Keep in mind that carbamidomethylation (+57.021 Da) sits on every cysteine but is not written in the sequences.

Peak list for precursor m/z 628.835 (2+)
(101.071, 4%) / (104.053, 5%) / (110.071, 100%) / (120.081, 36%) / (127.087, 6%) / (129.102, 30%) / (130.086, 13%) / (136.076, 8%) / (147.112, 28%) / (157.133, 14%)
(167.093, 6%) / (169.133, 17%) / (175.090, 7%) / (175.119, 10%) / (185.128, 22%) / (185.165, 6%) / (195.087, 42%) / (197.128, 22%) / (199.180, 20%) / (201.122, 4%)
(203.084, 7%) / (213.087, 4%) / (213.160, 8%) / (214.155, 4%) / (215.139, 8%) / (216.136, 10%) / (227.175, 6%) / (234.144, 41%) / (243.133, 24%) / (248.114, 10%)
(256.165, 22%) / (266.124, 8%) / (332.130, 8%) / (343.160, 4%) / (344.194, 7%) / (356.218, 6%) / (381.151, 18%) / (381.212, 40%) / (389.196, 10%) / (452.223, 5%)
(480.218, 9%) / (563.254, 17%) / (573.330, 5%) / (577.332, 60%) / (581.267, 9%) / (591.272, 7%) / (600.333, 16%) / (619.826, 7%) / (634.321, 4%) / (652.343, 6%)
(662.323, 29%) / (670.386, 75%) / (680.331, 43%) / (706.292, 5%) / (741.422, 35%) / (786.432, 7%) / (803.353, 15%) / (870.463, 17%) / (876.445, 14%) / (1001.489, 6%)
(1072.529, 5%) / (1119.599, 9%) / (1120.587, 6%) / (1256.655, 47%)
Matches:
1) LAAMEAPPSTLR, probability 99%
PTMs: none; Share of listed intensity explained: 24%; Source protein: Vacuolar protein sorting-associated protein 1 (DASC09_013730, A0AAV5QIS5); Protein positions: 571-582; Precursor neutral mass: 1255.655 Da
Peak identities:
(101.071, 4%) <unknown> / (104.053, 5%) <immonium M> / (110.071, 100%) <unknown> / (120.081, 36%) <unknown> / (127.087, 6%) <unknown> / (129.102, 30%) <unknown> / (130.086, 13%) <unknown> / (136.076, 8%) <unknown> / (147.112, 28%) <unknown> / (157.133, 14%) <a2>
(167.093, 6%) <unknown> / (169.133, 17%) <unknown> / (175.090, 7%) <unknown> / (175.119, 10%) <y1> / (185.128, 22%) <b2> / (185.165, 6%) <unknown> / (195.087, 42%) <unknown> / (197.128, 22%) <unknown> / (199.180, 20%) <unknown> / (201.122, 4%) <unknown>
(203.084, 7%) <unknown> / (213.087, 4%) <unknown> / (213.160, 8%) <unknown> / (214.155, 4%) <unknown> / (215.139, 8%) <unknown> / (216.136, 10%) <unknown> / (227.175, 6%) <unknown> / (234.144, 41%) <unknown> / (243.133, 24%) <unknown> / (248.114, 10%) <unknown>
(256.165, 22%) <b3> / (266.124, 8%) <unknown> / (332.130, 8%) <unknown> / (343.160, 4%) <unknown> / (344.194, 7%) <unknown> / (356.218, 6%) <unknown> / (381.151, 18%) <unknown> / (381.212, 40%) <unknown> / (389.196, 10%) <unknown> / (452.223, 5%) <unknown>
(480.218, 9%) <unknown> / (563.254, 17%) <unknown> / (573.330, 5%) <y5> / (577.332, 60%) <unknown> / (581.267, 9%) <unknown> / (591.272, 7%) <unknown> / (600.333, 16%) <unknown> / (619.826, 7%) <parent-H2O^2> / (634.321, 4%) <unknown> / (652.343, 6%) <unknown>
(662.323, 29%) <unknown> / (670.386, 75%) <y6> / (680.331, 43%) <unknown> / (706.292, 5%) <unknown> / (741.422, 35%) <y7> / (786.432, 7%) <unknown> / (803.353, 15%) <unknown> / (870.463, 17%) <y8> / (876.445, 14%) <unknown> / (1001.489, 6%) <unknown>
(1072.529, 5%) <y10> / (1119.599, 9%) <unknown> / (1120.587, 6%) <unknown> / (1256.655, 47%) <parent>

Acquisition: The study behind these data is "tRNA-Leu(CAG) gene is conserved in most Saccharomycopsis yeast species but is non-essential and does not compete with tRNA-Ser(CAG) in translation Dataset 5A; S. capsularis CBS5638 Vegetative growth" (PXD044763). The sample comes from Saccharomycopsis capsularis. Recorded for this sample: strain: CBS5638; material: cells; time: 3 days (vegetative growth); medium: YPD agar. Protease for the digest: trypsin. Instrument used: Q Exactive. Processing: isotope clusters collapsed and converted to charge 1; other peaks left as measured.